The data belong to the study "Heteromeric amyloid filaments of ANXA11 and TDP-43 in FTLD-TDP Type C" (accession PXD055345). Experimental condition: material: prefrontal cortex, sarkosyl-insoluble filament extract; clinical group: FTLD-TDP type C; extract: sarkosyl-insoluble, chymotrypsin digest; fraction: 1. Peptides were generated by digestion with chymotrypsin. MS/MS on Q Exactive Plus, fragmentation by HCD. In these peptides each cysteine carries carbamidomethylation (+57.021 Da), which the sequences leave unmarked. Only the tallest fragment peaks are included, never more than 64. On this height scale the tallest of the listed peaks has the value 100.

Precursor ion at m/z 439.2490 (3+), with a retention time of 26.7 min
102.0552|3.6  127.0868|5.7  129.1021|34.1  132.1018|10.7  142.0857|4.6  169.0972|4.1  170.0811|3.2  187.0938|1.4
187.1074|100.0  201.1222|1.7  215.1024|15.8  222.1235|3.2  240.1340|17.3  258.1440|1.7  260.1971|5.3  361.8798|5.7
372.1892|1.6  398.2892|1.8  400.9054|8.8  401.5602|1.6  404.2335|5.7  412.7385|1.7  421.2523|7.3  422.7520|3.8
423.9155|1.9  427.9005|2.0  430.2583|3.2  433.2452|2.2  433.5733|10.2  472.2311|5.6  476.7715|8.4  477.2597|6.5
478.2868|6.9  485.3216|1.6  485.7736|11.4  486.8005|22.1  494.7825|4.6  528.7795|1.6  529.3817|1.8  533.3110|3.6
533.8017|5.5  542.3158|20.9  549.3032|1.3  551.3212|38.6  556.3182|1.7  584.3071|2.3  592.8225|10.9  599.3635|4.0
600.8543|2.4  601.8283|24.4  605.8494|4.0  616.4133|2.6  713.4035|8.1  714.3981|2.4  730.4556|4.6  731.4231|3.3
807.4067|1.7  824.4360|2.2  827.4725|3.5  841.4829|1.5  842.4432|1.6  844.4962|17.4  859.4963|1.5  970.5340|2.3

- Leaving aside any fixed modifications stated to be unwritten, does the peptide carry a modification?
  Negative.

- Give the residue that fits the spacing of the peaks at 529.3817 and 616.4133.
  The gap amounts to 87.0316; the matching residue is serine (S) at residue mass 87.0320.

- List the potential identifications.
  DVEKNNSRIKL (secure)

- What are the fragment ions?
  y1 = 132.10 | y2 = 260.20 | y4 = 529.38 | y5 = 616.41 | y6 = 730.46 | y7 = 844.50 | y7^2 = 422.75 | y8^2 = 486.80 | y9^2 = 551.32 | y10^2 = 600.85 | y10^3 = 400.91 | b2 = 215.10 | b9^2 = 528.78 | b10^2 = 592.82 | y7-NH3 = 827.47 | y8-NH3^2 = 478.29 | y9-H2O^2 = 542.32 | b10-NH3^2 = 584.31 | a2 = 187.11 | parent-H2O^3 = 433.25 | parent-NH3^3 = 433.57 | internal-EK-H2O = 240.13 | internal-EK = 258.14 | internal-EKN = 372.19 | internal-RIK = 398.29 | internal-SRIK = 485.32 | imm(E) = 102.06